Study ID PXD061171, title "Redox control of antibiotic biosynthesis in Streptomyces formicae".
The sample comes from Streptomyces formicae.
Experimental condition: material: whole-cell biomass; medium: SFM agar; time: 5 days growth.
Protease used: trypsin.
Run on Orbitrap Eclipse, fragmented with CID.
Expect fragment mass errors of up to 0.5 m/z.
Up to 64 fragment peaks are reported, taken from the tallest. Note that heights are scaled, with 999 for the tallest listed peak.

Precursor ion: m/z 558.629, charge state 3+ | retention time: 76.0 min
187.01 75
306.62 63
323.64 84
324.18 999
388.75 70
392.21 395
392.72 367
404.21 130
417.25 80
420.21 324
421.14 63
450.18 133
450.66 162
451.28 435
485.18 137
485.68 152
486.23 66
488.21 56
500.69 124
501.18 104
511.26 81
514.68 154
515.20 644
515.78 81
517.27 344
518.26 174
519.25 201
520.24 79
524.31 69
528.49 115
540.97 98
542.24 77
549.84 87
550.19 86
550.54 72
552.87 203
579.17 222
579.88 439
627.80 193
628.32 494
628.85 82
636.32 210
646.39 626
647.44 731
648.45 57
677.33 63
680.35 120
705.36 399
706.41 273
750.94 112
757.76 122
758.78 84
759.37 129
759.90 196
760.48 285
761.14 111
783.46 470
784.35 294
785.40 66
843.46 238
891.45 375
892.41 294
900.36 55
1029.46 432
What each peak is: 404.21 is y3, 517.27 is y4, 646.39 is y5, 323.64 is y5²⁺, 783.46 is y6, 485.68 is y7²⁺, 628.32 is y9²⁺, 420.21 is b1, 519.25 is b2, 705.36 is b3, 891.45 is b4, 515.20 is b5²⁺, 579.17 is b6²⁺, 636.32 is b7²⁺, 501.18 is b2-H2O, 392.21 is a1 or y6²⁺, 552.87 is prec-H2O³⁺, 421.14 is b1 iso1, 520.24 is b2 iso1, 784.35 is y6 iso1
Top hit: (+304.21)-DVWWHEITQR, firm, 99%
Modified residues: a TMTpro tag on the N-terminus; Molecular formula: C71[13C]7H113N19[15N]2O20; Calculated mass: 1672.8646 Da; Matched intensity: 42%; Bonds covered: 7 of 9; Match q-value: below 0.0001; Organism: Streptomyces formicae; Precursor neutral mass: 1672.865 Da; Order taken from the database: T8-R10